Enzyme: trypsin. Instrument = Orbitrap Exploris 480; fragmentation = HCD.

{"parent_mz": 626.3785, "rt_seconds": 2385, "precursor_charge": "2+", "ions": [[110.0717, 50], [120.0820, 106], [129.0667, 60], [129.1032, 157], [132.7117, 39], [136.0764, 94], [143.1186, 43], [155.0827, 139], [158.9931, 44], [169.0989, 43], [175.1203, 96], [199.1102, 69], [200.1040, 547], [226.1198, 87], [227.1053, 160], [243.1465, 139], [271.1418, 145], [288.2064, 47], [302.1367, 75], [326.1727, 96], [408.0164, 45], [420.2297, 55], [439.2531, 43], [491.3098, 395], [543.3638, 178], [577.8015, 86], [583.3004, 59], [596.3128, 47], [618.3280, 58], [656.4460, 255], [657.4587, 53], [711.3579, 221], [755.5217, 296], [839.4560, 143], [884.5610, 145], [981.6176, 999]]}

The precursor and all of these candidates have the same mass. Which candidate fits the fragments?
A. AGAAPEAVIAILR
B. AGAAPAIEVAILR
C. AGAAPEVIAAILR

Answer: C (AGAAPEVIAAILR). How many b and y ions does each candidate match? 9 for A, 8 for B and 12 for C.

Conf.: 99%
Assignments: 129.0667 b2 | 169.0989 internal-AP | 175.1203 y1 | 199.1102 internal-PE-CO | 200.1040 b3 | 227.1053 internal-PE | 243.1465 a4 | 271.1418 b4 | 288.2064 y2 | 326.1727 internal-PEV | 491.3098 y9++ | 543.3638 y5 | 596.3128 b7 | 656.4460 y6 | 755.5217 y7 | 884.5610 y8 | 981.6176 y9